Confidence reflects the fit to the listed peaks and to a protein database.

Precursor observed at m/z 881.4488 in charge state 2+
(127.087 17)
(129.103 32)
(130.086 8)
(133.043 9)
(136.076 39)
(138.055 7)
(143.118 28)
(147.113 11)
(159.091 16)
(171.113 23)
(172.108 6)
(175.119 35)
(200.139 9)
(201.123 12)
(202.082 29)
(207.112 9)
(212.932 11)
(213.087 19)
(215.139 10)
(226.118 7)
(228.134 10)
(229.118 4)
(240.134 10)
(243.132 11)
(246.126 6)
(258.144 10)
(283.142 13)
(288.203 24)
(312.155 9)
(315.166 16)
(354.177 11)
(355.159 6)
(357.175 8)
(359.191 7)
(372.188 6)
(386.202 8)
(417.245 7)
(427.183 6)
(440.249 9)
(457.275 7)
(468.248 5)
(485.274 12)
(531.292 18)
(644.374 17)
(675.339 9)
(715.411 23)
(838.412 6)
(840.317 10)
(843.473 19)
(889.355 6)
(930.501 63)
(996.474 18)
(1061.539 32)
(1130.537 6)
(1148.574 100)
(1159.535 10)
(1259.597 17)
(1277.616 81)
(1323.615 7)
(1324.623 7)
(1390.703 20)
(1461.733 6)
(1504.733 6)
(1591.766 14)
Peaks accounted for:
* 1148.574 = y10
* 1277.616 = y11
* 930.501 = y8
* 175.119 = y1
* 1061.539 = y9
* 202.082 = internal SN
* 143.118 = a2
* 288.203 = y2
* 715.411 = y6
* 171.113 = b2
* 1390.703 = y12
* 843.473 = y7
* 531.292 = y4
* 1259.597 = y11-H2O
* 644.374 = y5
* 315.166 = internal SNL
* 1591.766 = y14
* 485.274 = b5
* 243.132 = internal LE
* 354.177 = b4-H2O
* 258.144 = b3
* 228.134 = internal NL
* 240.134 = b3-H2O
* 215.139 = internal LE-CO
* 200.139 = internal NL-CO
* 357.175 = internal NLE
* 417.245 = y3
* 457.275 = a5
* 372.188 = b4
* 1504.733 = y13
* 355.159 = b4-NH3
* 468.248 = b5-NH3
Match: AVSNLESMSQALNELR (probable)
Modified residues: none | Monoisotopic mass: 1760.8727 Da | Precursor mass error: +5.9 ppm | Intensity explained: 66% | Cleavages seen: 14 of 15 | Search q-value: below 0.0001 | Order not fixed by the main ion series: A1-V2

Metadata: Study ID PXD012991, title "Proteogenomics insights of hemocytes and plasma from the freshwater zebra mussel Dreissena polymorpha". Sample source (organism): Dreissena polymorpha. Peptides were produced with trypsin as the protease. Data were collected on Q Exactive.